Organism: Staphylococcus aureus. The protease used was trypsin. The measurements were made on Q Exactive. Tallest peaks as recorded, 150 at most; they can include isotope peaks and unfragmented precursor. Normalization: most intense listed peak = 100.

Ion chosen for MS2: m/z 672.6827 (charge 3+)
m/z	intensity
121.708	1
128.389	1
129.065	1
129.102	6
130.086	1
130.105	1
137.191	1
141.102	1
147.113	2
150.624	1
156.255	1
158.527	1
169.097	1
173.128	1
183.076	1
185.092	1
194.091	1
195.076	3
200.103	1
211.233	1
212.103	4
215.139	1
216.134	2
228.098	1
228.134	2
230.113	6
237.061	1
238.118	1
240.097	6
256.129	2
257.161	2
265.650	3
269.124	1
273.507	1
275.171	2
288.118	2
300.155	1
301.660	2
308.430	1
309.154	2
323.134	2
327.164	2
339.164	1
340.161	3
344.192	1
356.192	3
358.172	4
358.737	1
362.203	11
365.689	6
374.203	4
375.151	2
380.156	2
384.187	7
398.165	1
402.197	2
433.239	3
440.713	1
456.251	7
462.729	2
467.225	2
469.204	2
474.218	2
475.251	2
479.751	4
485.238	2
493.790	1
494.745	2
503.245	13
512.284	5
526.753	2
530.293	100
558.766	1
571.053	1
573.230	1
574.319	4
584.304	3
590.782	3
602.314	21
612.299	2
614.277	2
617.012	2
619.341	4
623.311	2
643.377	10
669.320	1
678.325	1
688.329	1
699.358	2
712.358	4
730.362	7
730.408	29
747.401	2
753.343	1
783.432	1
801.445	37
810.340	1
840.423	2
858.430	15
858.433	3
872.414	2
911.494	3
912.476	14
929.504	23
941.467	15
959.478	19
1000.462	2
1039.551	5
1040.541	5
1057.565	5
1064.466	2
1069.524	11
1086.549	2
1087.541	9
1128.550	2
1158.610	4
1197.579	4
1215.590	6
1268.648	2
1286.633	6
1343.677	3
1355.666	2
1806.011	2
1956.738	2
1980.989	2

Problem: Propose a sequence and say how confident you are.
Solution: KSSAEVQQTQQASIPASQK
Assignment confidence: 0.99

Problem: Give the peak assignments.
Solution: 129.102 -> y1-H2O+, 130.086 -> y1-NH3+, 130.105 -> y1-H2O+ iso1, 141.102 -> PA-CO internal, 147.113 -> y1+, 169.097 -> PA internal, 200.103 -> QA internal, 212.103 -> QT-H2O internal, 216.134 -> b2+, 228.134 -> VQ internal, 230.113 -> QT internal, 238.118 -> PAS-H2O internal, 256.129 -> PAS internal, 257.161 -> y2-H2O+, 265.650 -> y5++, 275.171 -> y2+, 288.118 -> SAE internal, 300.155 -> AEV internal, 301.660 -> b6++, 340.161 -> QQT-H2O internal, 344.192 -> y3-H2O+, 356.192 -> b4-H2O+, 358.172 -> QQT internal, 362.203 -> y3+, 365.689 -> b7++, 374.203 -> b4+, 375.151 -> SSAE internal, 384.187 -> PASQ internal, 433.239 -> y4+, 456.251 -> y9-H2O++, 475.251 -> a5+, 485.238 -> b5-H2O+, 503.245 -> b5+, 512.284 -> y5-H2O+, 530.293 -> y5+, 574.319 -> a6+, 584.304 -> b6-H2O+, 602.314 -> b6+, 643.377 -> y6+, 678.325 -> b13-H2O++, 699.358 -> y13-NH3++, 712.358 -> b7-H2O+, 730.408 -> y7+, 783.432 -> y8-H2O+, 801.445 -> y8+, 840.423 -> b8-H2O+, 858.430 -> b8+, 911.494 -> y9-H2O+, 912.476 -> y9-NH3+, 929.504 -> y9+, 941.467 -> b9-H2O+, 959.478 -> b9+, 1039.551 -> y10-H2O+, 1040.541 -> y10-NH3+, 1057.565 -> y10+, 1069.524 -> b10-H2O+, 1087.541 -> b10+, 1158.610 -> y11+, 1197.579 -> b11-H2O+, 1215.590 -> b11+, 1268.648 -> y12-H2O+, 1286.633 -> b12+

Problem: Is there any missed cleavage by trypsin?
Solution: Count: 1. Location: after K1.

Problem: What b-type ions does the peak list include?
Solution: b2, b4, b5, b6, b7, b8, b9, b10, b11 and b12.

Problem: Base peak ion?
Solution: Ion: y5+. m/z: 530.293. Corresponds to the last 5 residues (PASQK), charge 1+.